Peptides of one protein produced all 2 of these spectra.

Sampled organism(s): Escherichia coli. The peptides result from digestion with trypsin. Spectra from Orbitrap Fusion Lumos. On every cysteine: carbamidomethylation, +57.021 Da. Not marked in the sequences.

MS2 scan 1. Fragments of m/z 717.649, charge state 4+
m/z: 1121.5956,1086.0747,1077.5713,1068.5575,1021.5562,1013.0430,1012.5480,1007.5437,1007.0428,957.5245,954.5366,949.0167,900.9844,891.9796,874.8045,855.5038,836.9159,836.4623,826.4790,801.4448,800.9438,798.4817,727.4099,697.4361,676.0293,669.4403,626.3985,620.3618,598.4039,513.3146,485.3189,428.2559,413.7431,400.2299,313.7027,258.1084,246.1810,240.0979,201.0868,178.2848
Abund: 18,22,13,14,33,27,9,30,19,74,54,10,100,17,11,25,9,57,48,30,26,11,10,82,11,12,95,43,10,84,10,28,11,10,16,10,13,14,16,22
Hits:
#1 RAATILAEQLEAFVDLRDVRQPEVK 99%
Assigned peaks:
- 201.0868: internal AE
- 240.0979: internal EQ-18
- 246.1810: y2
- 258.1084: internal EQ
- 313.7027: b6(2+)
- 400.2299: b4
- 413.7431: b8(2+)
- 428.2559: y7(2+)
- 485.3189: a5
- 513.3146: b5
- 598.4039: a6
- 620.3618: y10(2+)
- 626.3985: b6
- 669.4403: a7
- 697.4361: b7
- 727.4099: y12(2+)
- 798.4817: a8
- 800.9438: y13(2+)
- 801.4448: y13(2+) 13C
- 826.4790: b8
- 836.4623: y14(2+)
- 855.5038: y7
- 874.8045: b23(3+)
- 891.9796: y15-18(2+)
- 900.9844: y15(2+)
- 949.0167: y16-17(2+)
- 954.5366: b9
- 957.5245: y16(2+)
- 1007.0428: b18(2+)
- 1007.5437: b18(2+) 13C
- 1012.5480: y17-18(2+)
- 1013.0430: y17-17(2+)
- 1021.5562: y17(2+)
- 1077.5713: y18-17(2+)
- 1086.0747: y18(2+)
- 1121.5956: y19(2+)

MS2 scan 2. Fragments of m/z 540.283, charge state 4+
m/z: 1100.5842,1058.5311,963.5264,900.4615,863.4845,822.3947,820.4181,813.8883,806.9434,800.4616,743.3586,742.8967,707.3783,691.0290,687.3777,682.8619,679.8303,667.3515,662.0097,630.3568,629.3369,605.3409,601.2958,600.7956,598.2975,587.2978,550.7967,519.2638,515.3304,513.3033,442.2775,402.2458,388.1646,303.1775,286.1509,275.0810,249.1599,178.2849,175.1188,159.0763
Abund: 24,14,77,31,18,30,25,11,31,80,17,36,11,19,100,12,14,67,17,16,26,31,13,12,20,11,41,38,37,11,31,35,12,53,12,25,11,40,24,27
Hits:
#1 SANCLKAEAIHYIGDLVQR 99%
Assigned peaks:
- 159.0763: b2
- 175.1188: y1
- 275.0810: internal NC
- 286.1509: y2-17
- 303.1775: y2
- 388.1646: internal NCL
- 402.2458: y3
- 515.3304: y4
- 550.7967: y9(2+)
- 598.2975: b11(2+)
- 629.3369: y16(3+)
- 630.3568: y5
- 662.0097: b18(3+)
- 667.3515: y17(3+)
- 679.8303: b12(2+)
- 687.3777: y6
- 691.0290: y18(3+)
- 707.3783: y12(2+)
- 742.8967: y13(2+)
- 800.4616: y7
- 806.9434: y14(2+)
- 813.8883: b15-17(2+)
- 822.3947: b15(2+)
- 863.4845: y15(2+)
- 963.5264: y8
- 1058.5311: b10
- 1100.5842: y9

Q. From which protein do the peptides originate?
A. DNA-directed RNA polymerase subunit alpha (rpoA, P0A7Z6).

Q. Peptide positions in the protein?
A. RAATILAEQLEAFVDLRDVRQPEVK (219-243), SANCLKAEAIHYIGDLVQR (266-284).

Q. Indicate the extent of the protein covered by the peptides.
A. 44 of its 329 residues (13%).